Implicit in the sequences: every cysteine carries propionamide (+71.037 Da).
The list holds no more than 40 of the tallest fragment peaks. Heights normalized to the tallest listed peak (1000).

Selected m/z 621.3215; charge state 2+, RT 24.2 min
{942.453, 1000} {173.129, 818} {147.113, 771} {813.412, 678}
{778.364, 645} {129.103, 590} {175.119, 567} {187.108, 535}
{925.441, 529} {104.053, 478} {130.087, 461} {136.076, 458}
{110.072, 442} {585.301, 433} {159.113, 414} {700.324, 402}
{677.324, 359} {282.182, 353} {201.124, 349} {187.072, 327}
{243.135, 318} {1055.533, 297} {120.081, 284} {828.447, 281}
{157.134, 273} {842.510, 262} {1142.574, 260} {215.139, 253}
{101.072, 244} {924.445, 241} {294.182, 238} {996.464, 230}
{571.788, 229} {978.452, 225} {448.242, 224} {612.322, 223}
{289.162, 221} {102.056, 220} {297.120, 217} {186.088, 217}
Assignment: VSIELDHDSVK [very high, 99%]
Mass error: -1.2 ppm
Intensity explained: 64%
Bonds covered: 9 of 10
Stretches of unproven order: D8-S9
Interpreted peaks:
mz,ion
942.453,y8
173.129,internal SI-CO
147.113,y1
813.412,y7
129.103,y1-H2O
187.108,b2
130.087,y1-NH3
110.072,H immonium
585.301,y5
159.113,a2
700.324,y6
282.182,b3-H2O
201.124,internal SI
243.135,internal IE
1055.533,y9
1142.574,y10
215.139,internal IE-CO
924.445,y8-H2O
996.464,b9
571.788,y10 2+
978.452,b9-H2O
448.242,y4
612.322,p-H2O 2+
102.056,E immonium

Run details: The protein sample was treated with trypsin for digestion. The measurements were made on Q Exactive.